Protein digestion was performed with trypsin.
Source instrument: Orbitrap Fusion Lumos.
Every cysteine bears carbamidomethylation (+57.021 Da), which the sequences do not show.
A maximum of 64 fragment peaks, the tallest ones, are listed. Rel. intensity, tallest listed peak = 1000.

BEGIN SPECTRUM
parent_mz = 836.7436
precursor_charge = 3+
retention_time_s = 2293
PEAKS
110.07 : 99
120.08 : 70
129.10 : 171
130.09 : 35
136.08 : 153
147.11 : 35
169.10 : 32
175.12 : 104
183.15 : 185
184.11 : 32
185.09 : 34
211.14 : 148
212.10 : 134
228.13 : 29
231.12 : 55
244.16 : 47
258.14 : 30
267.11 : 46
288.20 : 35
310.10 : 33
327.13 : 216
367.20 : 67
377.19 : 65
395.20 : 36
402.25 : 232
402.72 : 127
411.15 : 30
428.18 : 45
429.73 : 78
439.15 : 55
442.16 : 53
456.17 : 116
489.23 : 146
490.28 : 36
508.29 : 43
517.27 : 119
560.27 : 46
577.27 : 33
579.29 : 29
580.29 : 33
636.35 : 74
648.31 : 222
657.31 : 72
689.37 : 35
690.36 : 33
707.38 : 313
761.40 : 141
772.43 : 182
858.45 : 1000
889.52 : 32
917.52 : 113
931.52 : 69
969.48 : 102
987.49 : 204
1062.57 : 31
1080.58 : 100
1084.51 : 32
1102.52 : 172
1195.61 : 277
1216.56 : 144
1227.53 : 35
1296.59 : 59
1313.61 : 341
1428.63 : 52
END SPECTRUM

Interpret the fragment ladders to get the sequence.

The precursor m/z of 836.7436 at charge 3+ translates to a neutral mass of 2507.209 Da.

y ions, from the C-terminus, starting at water plus a proton (19.018):
y1 175.12: +156.10 = R
y2 288.20: +113.08 = L/I
y3 402.25: +114.05 = N
y4 517.27: +115.02 = D
y5 648.31: +131.04 = M
y6 761.40: +113.09 = L/I
y7 858.45: +97.05 = P
y8 987.49: +129.04 = E
y9 1102.52: +115.03 = D
y10 1216.56: +114.04 = N
y11 1313.61: +97.05 = P
y12 1428.63: +115.02 = D
What is left from the last y ion to MH+: 1079.59 = a gap, left open

Series: b; read from: N-terminus; start: a proton (1.007):
b(n) 395.20: +394.19 = a gap, left open
b(n) 508.29: +113.09 = L/I
b(n) 636.35: +128.06 = Q
b(n) 707.38: +71.03 = A
b(n) 917.52: +210.14 = a gap consistent with L/I + P
b(n) 1080.58: +163.06 = Y
b(n) 1195.61: +115.03 = D

Result: (394.19 Da)LQA(210.14 Da)YDPNDEPLMDNLR, incomplete where a mass is shown. Read L as L or I.

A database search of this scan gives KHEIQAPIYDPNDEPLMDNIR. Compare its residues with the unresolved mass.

Gap 394.19 -> KHE (394.196)
Gap 210.14 -> PI (210.137)
Whole peptide: calculated 2507.211 Da, measured 2507.209.

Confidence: 99%
Annotated peaks: 110.07 (H immonium), 136.08 (Y immonium), 169.10 (internal AP), 175.12 (y1), 183.15 (internal PI-CO), 184.11 (internal PN-CO), 211.14 (internal PI), 212.10 (internal PN), 228.13 (internal NI), 267.11 (internal HE), 288.20 (y2), 327.13 (internal DPN), 377.19 (b3-H2O), 395.20 (b3), 402.25 (y3), 402.72 (b7²⁺), 429.73 (y7²⁺), 442.16 (internal DPND), 456.17 (internal PNDE), 489.23 (internal PIYD), 490.28 (b4-H2O), 508.29 (b4), 517.27 (y4), 636.35 (b5), 648.31 (y5), 657.31 (y11²⁺), 689.37 (b6-H2O), 707.38 (b6), 761.40 (y6), 858.45 (y7), 889.52 (a8), 917.52 (b8), 969.48 (y8-H2O), 987.49 (y8), 1062.57 (b9-H2O), 1080.58 (b9), 1084.51 (y9-H2O), 1102.52 (y9), 1195.61 (b10), 1216.56 (y10), 1296.59 (y11-NH3), 1313.61 (y11), 1428.63 (y12)